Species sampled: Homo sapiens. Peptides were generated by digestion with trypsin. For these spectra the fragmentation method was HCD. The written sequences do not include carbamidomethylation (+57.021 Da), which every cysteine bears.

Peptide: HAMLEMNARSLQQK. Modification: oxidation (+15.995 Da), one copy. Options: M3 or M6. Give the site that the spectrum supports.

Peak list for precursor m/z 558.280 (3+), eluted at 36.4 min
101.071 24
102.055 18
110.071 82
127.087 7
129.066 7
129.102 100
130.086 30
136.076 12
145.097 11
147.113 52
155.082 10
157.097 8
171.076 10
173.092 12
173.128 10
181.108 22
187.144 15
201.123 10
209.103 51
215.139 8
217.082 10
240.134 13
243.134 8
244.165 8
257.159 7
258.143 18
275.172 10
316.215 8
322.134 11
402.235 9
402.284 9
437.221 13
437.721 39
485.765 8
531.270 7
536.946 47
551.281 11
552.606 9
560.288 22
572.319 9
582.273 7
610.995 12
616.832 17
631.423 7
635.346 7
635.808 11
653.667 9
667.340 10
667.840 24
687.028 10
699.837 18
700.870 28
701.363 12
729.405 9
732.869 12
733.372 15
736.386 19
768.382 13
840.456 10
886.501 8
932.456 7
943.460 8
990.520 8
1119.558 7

M6 accounts for b5 at 582.273 and y11++ at 667.340, which M3 cannot do. Site: M6. Peptide: HAMLEM(ox)NARSLQQK.

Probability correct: 99%
Fragment matches: y1 (147.113), y2 (275.172), y11++ (667.340), y12++ (732.869), y13++ (768.382), b2 (209.103), b5 (582.273), b11++ (635.808), b12++ (699.837), y1-H2O (129.102), y1-NH3 (130.086), y2-H2O (257.159), y2-NH3 (258.143), y11-CH4SO++ (635.346), y12-CH4SO++ (700.870), y13-CH4SO++ (736.386), b3-H2O (322.134), a2 (181.108), parent-CH4SO+++ (536.946), parent-NH3+++ (552.606), immonium Q (101.071), immonium E (102.055), immonium H (110.071), y12++ iso1 (733.372)